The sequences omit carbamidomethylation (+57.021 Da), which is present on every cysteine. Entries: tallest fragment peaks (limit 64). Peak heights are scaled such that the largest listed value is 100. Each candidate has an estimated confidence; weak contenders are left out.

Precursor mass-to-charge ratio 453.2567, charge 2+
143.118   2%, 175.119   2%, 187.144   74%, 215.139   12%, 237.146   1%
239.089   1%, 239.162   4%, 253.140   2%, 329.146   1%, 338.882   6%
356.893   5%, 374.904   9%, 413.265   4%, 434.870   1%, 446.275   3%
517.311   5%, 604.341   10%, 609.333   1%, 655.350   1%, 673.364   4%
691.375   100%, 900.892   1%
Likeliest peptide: TISSATVAR - 0.99
PTMs: none
Formula: C37H68N12O14
Calculated monoisotopic mass: 904.4978 Da
Explained intensity: 84%
Backbone bonds with an ion: 5 of 8
Order not fixed by the main ion series: T1-I2, T6-A8
Peak annotations:
175.119	y(1)
187.144	a(2)
215.139	b(2)
446.275	y(4)
517.311	y(5)
604.341	y(6)
673.364	y(7)-H2O
691.375	y(7)

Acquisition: The sample derives from Homo sapiens. Peptides were produced with trypsin as the protease. Dissociation method: HCD.